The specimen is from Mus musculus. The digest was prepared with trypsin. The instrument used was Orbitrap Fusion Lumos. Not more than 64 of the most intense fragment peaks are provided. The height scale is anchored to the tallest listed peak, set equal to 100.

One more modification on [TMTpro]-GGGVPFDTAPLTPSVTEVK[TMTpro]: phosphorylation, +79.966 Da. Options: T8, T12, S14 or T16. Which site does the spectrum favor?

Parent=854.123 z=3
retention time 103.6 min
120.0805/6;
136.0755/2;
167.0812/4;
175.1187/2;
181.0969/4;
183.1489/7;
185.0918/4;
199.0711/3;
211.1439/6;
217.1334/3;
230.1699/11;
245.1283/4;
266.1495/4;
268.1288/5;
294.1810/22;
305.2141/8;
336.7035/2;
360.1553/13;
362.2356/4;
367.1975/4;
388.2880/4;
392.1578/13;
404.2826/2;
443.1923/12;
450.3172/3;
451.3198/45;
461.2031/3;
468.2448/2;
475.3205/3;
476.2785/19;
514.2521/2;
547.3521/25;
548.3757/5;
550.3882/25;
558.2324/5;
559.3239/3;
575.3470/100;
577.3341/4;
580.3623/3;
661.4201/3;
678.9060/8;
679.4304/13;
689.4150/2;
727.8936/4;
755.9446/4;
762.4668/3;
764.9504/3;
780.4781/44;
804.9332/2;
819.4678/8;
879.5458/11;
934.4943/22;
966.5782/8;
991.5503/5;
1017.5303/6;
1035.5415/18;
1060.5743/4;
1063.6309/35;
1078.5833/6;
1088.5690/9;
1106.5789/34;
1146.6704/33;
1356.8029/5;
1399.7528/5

The evidence from y6 at 966.5782 and y7 at 1063.6309 fits T12 and not S14. The ion evidence from y10++ at 727.8936, b8 at 1035.5415 and b9 at 1106.5789 matches a modified T12 and not a modification on T8. Ion evidence (y4 at 780.4781, y5 at 879.5458 and y7 at 1063.6309) fits T12, not T16. Site = T12; peptide = [TMTpro]-GGGVPFDTAPLT[Phospho]PSVTEVK[TMTpro].

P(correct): 99%
Explained peaks:
mz,ion
451.3198,y1
550.3882,y2
679.4304,y3
780.4781,y4
879.5458,y5
966.5782,y6
1063.6309,y7
727.8936,y10++
362.2356,b1
476.2785,b3
575.3470,b4
819.4678,b6
934.4943,b7
1035.5415,b8
1106.5789,b9
661.4201,y3-H2O
762.4668,y4-H2O
1146.6704,y8-H3PO4
1356.8029,y10-H3PO4
678.9060,y10-H3PO4++
764.9504,y12-H3PO4++
804.9332,y12-H2O++
1017.5303,b8-H2O
1088.5690,b9-H2O
1399.7528,b12-H3PO4
547.3521,a4
1078.5833,a9
167.0812,int PS-H2O
183.1489,int PL-CO
185.0918,int PS
211.1439,int PL
217.1334,int PF-CO
245.1283,int PF
360.1553,int PFD
392.1578,int PLT[Phospho]
461.2031,int PFDT
514.2521,int PSVTE
120.0805,imm(F)
305.2141,intact tag